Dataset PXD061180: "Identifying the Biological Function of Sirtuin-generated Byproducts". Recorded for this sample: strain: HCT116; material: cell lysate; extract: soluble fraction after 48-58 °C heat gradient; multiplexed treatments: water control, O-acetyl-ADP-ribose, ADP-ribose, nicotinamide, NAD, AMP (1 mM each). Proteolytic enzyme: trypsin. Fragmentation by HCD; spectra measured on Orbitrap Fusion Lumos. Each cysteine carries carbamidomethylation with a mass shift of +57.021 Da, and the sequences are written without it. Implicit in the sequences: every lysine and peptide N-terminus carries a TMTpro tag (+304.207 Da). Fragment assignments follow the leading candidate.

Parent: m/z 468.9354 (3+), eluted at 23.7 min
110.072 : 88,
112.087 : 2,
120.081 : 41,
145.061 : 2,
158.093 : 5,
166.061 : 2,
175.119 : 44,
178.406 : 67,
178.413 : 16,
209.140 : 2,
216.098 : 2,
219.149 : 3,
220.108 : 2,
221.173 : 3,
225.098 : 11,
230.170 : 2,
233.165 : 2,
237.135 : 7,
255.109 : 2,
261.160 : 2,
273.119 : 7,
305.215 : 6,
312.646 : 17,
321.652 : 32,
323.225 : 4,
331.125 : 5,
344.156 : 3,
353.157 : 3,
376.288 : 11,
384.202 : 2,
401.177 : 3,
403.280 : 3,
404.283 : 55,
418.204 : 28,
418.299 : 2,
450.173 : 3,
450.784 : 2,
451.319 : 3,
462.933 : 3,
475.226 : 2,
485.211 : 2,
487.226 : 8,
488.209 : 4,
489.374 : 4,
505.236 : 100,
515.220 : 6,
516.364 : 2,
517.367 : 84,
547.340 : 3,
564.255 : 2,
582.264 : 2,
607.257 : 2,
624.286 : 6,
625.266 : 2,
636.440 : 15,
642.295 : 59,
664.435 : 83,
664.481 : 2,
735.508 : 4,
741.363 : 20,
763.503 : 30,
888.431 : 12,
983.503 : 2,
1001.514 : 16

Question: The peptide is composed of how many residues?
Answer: The peptide is 10 residues long.

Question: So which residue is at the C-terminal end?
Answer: The residue is arginine (R).

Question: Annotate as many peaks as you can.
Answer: 175.119 = y1 +R, 418.204 = y4 +GAD, 505.236 = y5 +S, 642.295 = y6 +H, 321.652 = y6^2, 741.363 = y7 +V, 888.431 = y8 +F, 1001.514 = y9 +L, 404.283 = b1 +V, 517.367 = b2 +L, 664.435 = b3 +F, 763.503 = b4 +V, 450.784 = b5^2 +H, 158.093 = y1-NH3, 273.119 = y2-NH3, 344.156 = y3-NH3, 401.177 = y4-NH3, 487.226 = y5-H2O, 488.209 = y5-NH3, 624.286 = y6-H2O, 625.266 = y6-NH3, 312.646 = y6-H2O^2, 983.503 = y9-H2O, 376.288 = a1, 489.374 = a2, 636.440 = a3, 735.508 = a4, 462.933 = precursor-H2O^3, 145.061 = internal-SG, 209.140 = internal-VH-CO, 216.098 = internal-SGA, 225.098 = internal-HS, 233.165 = internal-LF-CO, 237.135 = internal-VH, 261.160 = internal-LF, 331.125 = internal-SGAD, 353.157 = internal-HSGA, 384.202 = internal-FVH, 110.072 = imm H, 112.087 = imm R-NH3, 120.081 = imm F, 305.215 = cleaved tag

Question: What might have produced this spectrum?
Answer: VLFVHSGADR
Match probability: 0.99